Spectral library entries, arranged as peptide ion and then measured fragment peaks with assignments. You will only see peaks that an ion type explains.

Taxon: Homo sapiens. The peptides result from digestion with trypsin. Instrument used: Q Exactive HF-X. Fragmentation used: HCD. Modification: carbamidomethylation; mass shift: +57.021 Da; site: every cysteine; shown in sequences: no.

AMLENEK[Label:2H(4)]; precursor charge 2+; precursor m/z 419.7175
203.086 | 22 <b2>
262.168 | 12 <y2-18>
280.181 | 18 <y2>
357.178 | 16 <internal LEN>
377.193 | 11 <y3-17>
394.227 | 22 <y3>
505.260 | 12 <y4-18>
523.267 | 27 <y4>
636.352 | 100 <y5>
767.399 | 11 <y6>
Conf.: 99%

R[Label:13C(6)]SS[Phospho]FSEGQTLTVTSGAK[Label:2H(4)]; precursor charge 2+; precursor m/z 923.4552
222.176 | 3 <y2>
250.161 | 4 <b2>
279.197 | 5 <y3>
319.184 | 4 <b3-98>
366.229 | 6 <y4>
466.255 | 4 <b4-98>
467.277 | 9 <y5>
566.348 | 3 <y6>
631.781 | 2 <b11-18^2>
667.397 | 5 <y7>
681.318 | 1 <b12-18^2>
682.327 | 2 <b6-98>
780.300 | 1 <b6>
780.477 | 2 <y8>
867.410 | 1 <b8-98>
874.468 | 100 <prec-98^2>
881.535 | 2 <y9>
914.449 | 8 <prec-18^2>
965.389 | 2 <b8>
1048.409 | 1 <b9-18>
1081.544 | 2 <b10-98>
1161.508 | 2 <b10-18>
1179.513 | 1 <b10>
1182.580 | 2 <b11-98>
1195.656 | 1 <y12>
1262.553 | 3 <b11-18>
1281.666 | 4 <b12-98>
1282.671 | 4 <y13>
1361.622 | 2 <b12-18>
1379.632 | 1 <b12>
1382.684 | 2 <b13-98>
1429.740 | 4 <y14>
1498.759 | 1 <y15-98>
1526.740 | 2 <b15-98>
1596.763 | 1 <y15>
1597.770 | 3 <b16-98>
Conf.: 95%